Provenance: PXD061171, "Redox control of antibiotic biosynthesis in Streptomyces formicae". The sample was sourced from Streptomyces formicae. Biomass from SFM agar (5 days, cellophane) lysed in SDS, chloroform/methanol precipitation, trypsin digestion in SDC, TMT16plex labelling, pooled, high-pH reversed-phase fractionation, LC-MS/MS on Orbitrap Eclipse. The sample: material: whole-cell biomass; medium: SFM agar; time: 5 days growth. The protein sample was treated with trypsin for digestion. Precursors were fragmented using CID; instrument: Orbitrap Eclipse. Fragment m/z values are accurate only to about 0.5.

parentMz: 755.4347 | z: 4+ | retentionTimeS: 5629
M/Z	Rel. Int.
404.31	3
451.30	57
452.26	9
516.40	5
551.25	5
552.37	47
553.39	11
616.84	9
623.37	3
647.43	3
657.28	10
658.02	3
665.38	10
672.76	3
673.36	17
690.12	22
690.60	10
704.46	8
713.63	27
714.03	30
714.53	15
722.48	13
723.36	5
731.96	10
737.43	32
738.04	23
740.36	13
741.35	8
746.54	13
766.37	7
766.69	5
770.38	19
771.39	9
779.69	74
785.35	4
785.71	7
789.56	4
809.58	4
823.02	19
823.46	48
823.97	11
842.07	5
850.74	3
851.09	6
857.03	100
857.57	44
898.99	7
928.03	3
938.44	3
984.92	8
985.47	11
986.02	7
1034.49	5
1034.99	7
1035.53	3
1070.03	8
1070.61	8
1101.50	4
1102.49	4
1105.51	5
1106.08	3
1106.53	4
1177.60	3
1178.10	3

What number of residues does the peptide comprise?
Residues: 19.

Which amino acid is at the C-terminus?
Lysine, symbol K.

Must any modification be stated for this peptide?
Yes. Modification(s): a TMTpro tag on the N-terminus, a TMTpro tag on K2 and a TMTpro tag on K19.

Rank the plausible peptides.
(tmtpro)-LK(tmtpro)ELEQIDFEDVAASGLTK(tmtpro) (prob. 99%)

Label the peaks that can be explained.
451.30 (y1), 552.37 (y2), 665.38 (y3), 722.48 (y4), 809.58 (y5), 850.74 (b2), 731.96 (b7^2), 985.47 (b11^2), 1177.60 (b16^2), 647.43 (y3-H2O), 704.46 (y4-H2O), 452.26 (y1 isotope), 553.39 (y2 isotope), 723.36 (y4 isotope)

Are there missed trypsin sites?
Total missed: 1 (after K2).

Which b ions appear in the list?
b2, b7, b11 and b16.

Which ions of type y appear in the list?
y1, y2, y3, y4 and y5.

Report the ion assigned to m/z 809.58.
At m/z 809.58: y5, corresponding to the last 5 residues (SGLTK), charge 1+.